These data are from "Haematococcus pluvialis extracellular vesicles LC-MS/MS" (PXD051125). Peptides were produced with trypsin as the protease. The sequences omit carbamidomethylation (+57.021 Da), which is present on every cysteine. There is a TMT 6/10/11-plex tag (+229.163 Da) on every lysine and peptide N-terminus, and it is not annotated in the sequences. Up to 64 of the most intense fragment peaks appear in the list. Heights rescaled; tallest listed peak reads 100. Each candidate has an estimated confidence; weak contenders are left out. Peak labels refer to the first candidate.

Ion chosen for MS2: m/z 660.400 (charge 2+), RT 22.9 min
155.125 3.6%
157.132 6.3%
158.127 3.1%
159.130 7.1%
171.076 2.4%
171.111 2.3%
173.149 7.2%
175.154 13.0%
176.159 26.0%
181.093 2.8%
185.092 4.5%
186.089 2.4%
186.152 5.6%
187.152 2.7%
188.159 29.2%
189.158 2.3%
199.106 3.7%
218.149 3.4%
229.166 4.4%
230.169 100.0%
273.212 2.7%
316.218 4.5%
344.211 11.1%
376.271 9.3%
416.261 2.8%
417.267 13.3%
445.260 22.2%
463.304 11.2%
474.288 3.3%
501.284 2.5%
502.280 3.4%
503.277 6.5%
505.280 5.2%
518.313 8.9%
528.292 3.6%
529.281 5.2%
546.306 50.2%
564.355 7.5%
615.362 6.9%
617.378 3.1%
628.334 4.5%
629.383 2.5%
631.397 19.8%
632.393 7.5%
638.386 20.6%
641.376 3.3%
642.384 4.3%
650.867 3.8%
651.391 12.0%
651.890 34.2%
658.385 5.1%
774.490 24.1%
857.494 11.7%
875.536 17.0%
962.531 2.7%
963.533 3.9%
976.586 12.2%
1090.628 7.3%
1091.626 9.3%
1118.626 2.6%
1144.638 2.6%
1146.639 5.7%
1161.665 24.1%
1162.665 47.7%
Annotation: 376.271 = y1 +K, 463.304 = y2 +S, 564.355 = y3 +T, 774.490 = y5 +LP, 875.536 = y6 +T, 976.586 = y7 +T, 344.211 = b1 +N, 445.260 = b2 +T, 546.306 = b3 +T, 857.494 = b6 +LPT, 528.292 = b3-H2O, 529.281 = b3-NH3, 641.376 = b4-H2O, 316.218 = a1, 417.267 = a2, 518.313 = a3, 651.391 = prec-H2O++, 651.890 = prec-NH3++, 230.169 = tag ion
Assignment: NTTLPTSK
Match confidence: 99%
Modified residues: only the fixed ones; Calculated monoisotopic mass: 1318.7862 Da; Matched intensity: 51%; Measured neutral mass: 1318.785 Da